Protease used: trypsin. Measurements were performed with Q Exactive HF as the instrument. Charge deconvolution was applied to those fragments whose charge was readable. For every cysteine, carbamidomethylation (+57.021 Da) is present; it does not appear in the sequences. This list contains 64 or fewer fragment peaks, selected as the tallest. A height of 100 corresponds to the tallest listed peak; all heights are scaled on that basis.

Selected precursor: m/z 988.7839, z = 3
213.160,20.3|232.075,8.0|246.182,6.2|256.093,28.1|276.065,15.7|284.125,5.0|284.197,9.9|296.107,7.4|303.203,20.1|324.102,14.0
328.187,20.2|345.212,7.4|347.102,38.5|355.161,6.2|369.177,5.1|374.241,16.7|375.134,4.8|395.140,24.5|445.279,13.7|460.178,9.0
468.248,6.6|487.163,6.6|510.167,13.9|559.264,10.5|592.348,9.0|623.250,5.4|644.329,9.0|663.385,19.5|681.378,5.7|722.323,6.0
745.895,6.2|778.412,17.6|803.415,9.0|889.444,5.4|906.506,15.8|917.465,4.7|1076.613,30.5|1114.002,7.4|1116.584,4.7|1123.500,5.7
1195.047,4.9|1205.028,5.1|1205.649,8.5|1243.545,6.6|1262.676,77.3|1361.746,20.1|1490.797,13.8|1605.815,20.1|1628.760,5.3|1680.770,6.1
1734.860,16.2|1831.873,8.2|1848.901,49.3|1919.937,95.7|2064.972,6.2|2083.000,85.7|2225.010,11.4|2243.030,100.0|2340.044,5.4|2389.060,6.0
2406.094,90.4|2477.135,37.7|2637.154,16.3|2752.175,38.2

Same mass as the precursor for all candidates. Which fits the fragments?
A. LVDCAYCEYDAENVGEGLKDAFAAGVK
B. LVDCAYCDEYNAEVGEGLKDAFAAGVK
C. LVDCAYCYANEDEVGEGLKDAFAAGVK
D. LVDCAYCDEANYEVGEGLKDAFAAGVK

LVDCAYCYANEDEVGEGLKDAFAAGVK, option C. Ion types: b and y; matched: 23 for A, 25 for B, 29 for C and 25 for D.

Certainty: 99%
Ion assignments: 246.182 is y(2), 303.203 is y(3), 374.241 is y(4), 445.279 is y(5), 592.348 is y(6), 663.385 is y(7), 778.412 is y(8), 906.506 is y(9), 1076.613 is y(11), 1205.649 is y(12), 1262.676 is y(13), 1361.746 is y(14), 681.378 is y(14)++, 1490.797 is y(15), 745.895 is y(15)++, 1605.815 is y(16), 803.415 is y(16)++, 1734.860 is y(17), 1848.901 is y(18), 1919.937 is y(19), 2083.000 is y(20), 2243.030 is y(21), 2406.094 is y(22), 2477.135 is y(23), 2637.154 is y(24), 2752.175 is y(25), 213.160 is b(2), 328.187 is b(3), 722.323 is b(6), 1831.873 is y(18)-NH3, 2225.010 is y(21)-H2O, 2389.060 is y(22)-NH3, 1195.047 is y(22)-NH3++, 232.075 is internal-CA, 276.065 is internal-DC, 296.107 is internal-YC-CO, 324.102 is internal-YC, 347.102 is internal-DCA, 375.134 is internal-VDC, 395.140 is internal-CAY, 487.163 is internal-YCY, 510.167 is internal-DCAY